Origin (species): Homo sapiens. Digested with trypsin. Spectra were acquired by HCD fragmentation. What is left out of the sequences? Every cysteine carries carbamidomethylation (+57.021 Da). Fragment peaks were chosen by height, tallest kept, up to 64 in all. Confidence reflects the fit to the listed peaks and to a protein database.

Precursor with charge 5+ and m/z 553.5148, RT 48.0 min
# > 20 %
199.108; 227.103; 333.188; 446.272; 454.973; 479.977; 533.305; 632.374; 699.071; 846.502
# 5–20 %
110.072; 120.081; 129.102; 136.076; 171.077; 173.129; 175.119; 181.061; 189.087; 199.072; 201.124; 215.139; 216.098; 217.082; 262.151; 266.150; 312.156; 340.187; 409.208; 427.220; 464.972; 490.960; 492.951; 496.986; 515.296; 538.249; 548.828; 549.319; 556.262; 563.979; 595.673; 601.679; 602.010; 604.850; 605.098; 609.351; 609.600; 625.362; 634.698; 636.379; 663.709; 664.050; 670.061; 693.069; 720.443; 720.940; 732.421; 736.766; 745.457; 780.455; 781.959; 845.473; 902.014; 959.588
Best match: ESLPELSTAQQNKLKHLTIVSLASR - 0.99
Monoisotopic mass: 2762.5290 Da | Matched intensity: 62% | Organism: Homo sapiens | Measured neutral mass: 2762.538 Da | Order not fixed by the main ion series: E1-S2, L3-P4, A9-K15
Ion assignments: 175.119 y1 | 262.151 y2 | 333.188 y3 | 446.272 y4 | 533.305 y5 | 632.374 y6 | 745.457 y7 | 846.502 y8 | 959.588 y9 | 548.828 y10²⁺ | 636.379 y17³⁺ | 670.061 y18³⁺ | 699.071 y19³⁺ | 736.766 y20³⁺ | 217.082 b2 | 427.220 b4 | 556.262 b5 | 515.296 y5-H2O | 199.072 b2-H2O | 312.156 b3-H2O | 409.208 b4-H2O | 538.249 b5-H2O | 189.087 a2 | 173.129 internal-SL-CO | 199.108 internal-PE-CO | 201.124 internal-SL | 215.139 internal-LT | 227.103 internal-PE | 340.187 internal-LPE | 110.072 imm(H)